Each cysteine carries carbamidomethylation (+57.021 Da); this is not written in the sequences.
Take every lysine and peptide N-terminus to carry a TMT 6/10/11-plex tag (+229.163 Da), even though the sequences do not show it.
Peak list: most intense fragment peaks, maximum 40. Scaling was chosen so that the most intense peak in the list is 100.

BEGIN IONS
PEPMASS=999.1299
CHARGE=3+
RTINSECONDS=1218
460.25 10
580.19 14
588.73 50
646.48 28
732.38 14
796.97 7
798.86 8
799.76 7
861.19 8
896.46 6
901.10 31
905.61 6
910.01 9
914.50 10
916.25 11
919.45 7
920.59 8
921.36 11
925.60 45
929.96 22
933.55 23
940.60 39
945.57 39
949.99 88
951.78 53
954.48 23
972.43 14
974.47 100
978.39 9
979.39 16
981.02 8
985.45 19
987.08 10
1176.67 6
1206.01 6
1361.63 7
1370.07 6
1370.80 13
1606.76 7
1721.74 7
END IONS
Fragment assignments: y4 at 919.45, y4^2 at 460.25, y7^2 +DQE at 646.48, y9^2 +GD at 732.38, y10^2 +E at 796.97, b8 at 978.39, b16^2 at 974.47, y18-98^2 at 1206.01, b14-98 at 1606.76, b16-98^2 at 925.60, b10-98^2 or y6^2 at 588.73, b15-98^2 or y11^2 at 861.19
Best candidate: TGVTSTSDS[+79.9663]EEEGDDQEGEKK (low, 45%); TGVT[+79.9663]STSDSEEEGDDQEGEKK (very low, 15%); TGVTSTS[+79.9663]DSEEEGDDQEGEKK (very low, 15%); TGVTS[+79.9663]TSDSEEEGDDQEGEKK (very low, 10%)
From protein: PC4 and SFRS1-interacting protein (PSIP1, O75475)
Residues: 267-287
Taxon: Homo sapiens
Observed mass: 2994.368 Da

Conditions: The sample originates from Homo sapiens. The study examines how short (3 h) amino acid withdrawal remodels the phosphoproteome of cytosolic and nuclear fractions of HEK293T cells. Fractionated samples from fed and starved cells were combined by TMT labelling, enriched for phosphopeptides and split into high-pH fractions. The sample: strain: HEK293T; material: cells; extract: phosphopeptide enrichment (Fe-NTA); fraction: 3. Digestion enzyme: trypsin. MS/MS on Orbitrap Fusion Lumos, fragmentation by CID. The fragment scans are low resolution (about ±0.5 m/z).